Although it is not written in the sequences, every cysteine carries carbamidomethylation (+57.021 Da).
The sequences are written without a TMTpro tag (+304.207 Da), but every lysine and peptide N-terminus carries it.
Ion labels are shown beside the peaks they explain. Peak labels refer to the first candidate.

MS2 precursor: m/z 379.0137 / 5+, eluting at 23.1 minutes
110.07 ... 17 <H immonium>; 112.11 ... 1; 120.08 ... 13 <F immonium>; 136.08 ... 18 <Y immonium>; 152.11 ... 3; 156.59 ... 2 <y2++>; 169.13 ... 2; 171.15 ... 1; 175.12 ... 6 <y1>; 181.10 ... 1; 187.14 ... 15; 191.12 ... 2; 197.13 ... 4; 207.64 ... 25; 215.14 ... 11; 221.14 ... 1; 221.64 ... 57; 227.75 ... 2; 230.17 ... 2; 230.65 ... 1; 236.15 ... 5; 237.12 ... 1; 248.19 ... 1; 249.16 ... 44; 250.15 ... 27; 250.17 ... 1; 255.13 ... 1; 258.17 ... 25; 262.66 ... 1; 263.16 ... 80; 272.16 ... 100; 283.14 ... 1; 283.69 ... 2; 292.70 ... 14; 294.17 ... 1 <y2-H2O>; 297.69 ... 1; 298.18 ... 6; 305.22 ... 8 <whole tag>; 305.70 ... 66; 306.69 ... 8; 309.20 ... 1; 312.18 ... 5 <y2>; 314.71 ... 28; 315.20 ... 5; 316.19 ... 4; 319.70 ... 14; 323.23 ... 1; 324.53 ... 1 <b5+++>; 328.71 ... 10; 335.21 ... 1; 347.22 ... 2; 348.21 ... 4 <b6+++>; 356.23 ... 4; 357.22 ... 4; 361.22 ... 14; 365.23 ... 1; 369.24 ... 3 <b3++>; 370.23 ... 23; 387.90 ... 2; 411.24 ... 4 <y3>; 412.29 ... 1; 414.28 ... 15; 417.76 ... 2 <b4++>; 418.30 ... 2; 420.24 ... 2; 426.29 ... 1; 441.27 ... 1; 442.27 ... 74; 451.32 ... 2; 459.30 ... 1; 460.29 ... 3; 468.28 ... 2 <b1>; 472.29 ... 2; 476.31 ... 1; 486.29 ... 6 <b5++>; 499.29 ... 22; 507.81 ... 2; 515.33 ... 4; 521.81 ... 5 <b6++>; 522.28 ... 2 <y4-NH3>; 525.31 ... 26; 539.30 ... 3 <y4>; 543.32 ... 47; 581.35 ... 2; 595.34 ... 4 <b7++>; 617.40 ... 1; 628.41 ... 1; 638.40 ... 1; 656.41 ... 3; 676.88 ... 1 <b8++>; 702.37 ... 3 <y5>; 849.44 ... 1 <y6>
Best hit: YLRPHAFYQVHR
ID confidence: 90%
Modifications: only the fixed ones; Formula: C83[13C]7H132N24[15N]2O19; Calculated monoisotopic mass: 1890.0338 Da; Explained intensity: 11%; Bond coverage: 10 of 11; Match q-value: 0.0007; Protein's organism: Homo sapiens; Neutral mass: 1890.032 Da; Residues the ladder does not order: L2-R3

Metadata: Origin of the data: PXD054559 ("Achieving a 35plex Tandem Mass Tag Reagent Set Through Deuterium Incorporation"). Source species: Homo sapiens. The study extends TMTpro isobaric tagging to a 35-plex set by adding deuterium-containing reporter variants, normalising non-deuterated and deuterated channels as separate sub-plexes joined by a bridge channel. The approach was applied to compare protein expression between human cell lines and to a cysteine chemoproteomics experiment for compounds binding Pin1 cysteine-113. Conditions of this sample: material: cells. Proteolysis: trypsin. Fragmentation was carried out by HCD.